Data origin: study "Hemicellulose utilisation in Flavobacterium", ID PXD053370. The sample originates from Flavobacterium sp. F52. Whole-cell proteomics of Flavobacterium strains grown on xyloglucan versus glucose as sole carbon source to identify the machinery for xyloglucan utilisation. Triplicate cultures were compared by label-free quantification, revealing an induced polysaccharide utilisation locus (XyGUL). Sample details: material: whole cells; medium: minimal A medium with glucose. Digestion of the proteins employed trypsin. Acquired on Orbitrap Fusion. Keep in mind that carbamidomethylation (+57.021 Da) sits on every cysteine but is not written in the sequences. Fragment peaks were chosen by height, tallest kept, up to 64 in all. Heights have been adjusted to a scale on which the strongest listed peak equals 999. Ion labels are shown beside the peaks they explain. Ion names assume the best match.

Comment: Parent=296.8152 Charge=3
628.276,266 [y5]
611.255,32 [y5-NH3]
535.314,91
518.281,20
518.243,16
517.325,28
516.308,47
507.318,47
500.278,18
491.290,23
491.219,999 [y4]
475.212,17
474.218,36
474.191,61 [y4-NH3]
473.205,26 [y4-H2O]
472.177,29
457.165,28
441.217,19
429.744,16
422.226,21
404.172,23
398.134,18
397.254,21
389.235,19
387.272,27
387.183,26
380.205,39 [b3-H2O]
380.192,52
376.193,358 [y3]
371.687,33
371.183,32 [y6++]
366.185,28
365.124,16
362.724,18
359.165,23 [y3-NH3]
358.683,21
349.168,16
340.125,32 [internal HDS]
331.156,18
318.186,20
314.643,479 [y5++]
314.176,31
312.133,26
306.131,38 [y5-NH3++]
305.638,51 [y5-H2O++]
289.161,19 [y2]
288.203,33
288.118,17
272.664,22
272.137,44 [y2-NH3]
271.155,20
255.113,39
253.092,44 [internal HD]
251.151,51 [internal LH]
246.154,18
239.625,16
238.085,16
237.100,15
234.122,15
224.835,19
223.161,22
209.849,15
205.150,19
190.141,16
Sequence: FLHDSNR
Confidence: secure
Also possible: -
Formula: C38H57N13O12 | Monoisotopic mass: 887.4250 Da | Intensity explained: 69% | Residues whose order the peaks leave open: N6-R7